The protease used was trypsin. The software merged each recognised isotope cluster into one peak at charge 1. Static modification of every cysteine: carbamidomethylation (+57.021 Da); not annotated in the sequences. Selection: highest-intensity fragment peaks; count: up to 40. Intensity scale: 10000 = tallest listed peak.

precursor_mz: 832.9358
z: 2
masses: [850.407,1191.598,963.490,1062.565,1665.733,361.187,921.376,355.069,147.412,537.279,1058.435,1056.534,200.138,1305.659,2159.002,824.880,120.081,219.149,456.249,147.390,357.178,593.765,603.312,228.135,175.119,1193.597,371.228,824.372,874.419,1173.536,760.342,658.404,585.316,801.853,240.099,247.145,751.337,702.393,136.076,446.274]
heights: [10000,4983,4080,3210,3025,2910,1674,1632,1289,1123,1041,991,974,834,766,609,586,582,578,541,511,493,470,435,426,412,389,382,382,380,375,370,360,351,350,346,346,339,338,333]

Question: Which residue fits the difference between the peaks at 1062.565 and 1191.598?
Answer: The spacing comes out at 129.033. That corresponds to glutamate (E), residue mass 129.043.

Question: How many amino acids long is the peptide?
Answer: Number of residues: 14.

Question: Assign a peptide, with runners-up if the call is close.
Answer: FVNIEVLPTDSQFR
P(correct): 99%

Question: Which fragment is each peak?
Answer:
y1 175.119
y4 537.279
y7 850.407
y8 963.490
y9 1062.565
y10 1191.598
b2 247.145
b3 361.187
b5 603.312
b6 702.393
a2 219.149
int NI-CO 200.138
int NI 228.135
int NIE 357.178
int VNIE 456.249
immonium F 120.081

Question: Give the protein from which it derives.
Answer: Transcriptional activator Myb isoform X1 (LOC113499714, A0A7E5W619, Trichoplusia ni), residues 339 to 352.

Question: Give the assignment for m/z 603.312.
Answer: m/z 603.312 = b5; the first 5 residues (FVNIE), charge 1+.

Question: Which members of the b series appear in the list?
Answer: b2, b3, b5 and b6.

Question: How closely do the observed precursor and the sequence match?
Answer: Taking 832.9358 as the calculated m/z, the error equals 0.0 ppm.